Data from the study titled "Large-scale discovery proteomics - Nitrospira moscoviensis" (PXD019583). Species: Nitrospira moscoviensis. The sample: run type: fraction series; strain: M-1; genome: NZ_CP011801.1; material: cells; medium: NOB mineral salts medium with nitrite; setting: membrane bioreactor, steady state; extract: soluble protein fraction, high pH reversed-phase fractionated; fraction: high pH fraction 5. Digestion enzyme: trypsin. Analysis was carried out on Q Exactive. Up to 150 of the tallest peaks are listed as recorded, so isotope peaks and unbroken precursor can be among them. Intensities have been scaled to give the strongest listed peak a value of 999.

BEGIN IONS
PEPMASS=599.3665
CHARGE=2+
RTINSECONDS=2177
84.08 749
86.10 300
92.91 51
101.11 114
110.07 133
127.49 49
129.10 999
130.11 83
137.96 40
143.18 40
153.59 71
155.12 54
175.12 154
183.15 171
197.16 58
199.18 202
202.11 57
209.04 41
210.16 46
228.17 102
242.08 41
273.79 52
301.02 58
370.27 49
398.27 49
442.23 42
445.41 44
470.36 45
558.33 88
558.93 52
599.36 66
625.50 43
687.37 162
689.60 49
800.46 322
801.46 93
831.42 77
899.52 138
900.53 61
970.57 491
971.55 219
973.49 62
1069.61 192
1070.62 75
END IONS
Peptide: KVAVIEQALAR
Confidence: firm, 99%
Modifications: none | Chemical formula: C53H96N16O15 | Matched intensity: 51% | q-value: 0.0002 | Protein match: Nicotinate-nucleotide--dimethylbenzimidazole phosphoribosyltransferase (cobT, A0A0K2GCC8) | Species: Nitrospira moscoviensis | Residues whose order the peaks leave open: Q7-A10
Interpreted peaks:
84.08: immonium K-NH3
86.10: immonium L/I
101.11: a1
175.12: y1
210.16: b2-H2O
228.17: b2
398.27: b4
442.23: int(IEQA)
558.33: y5
687.37: y6
800.46: y7
801.46: y7 13C
899.52: y8
970.57: y9
1069.61: y10
1070.62: y10 13C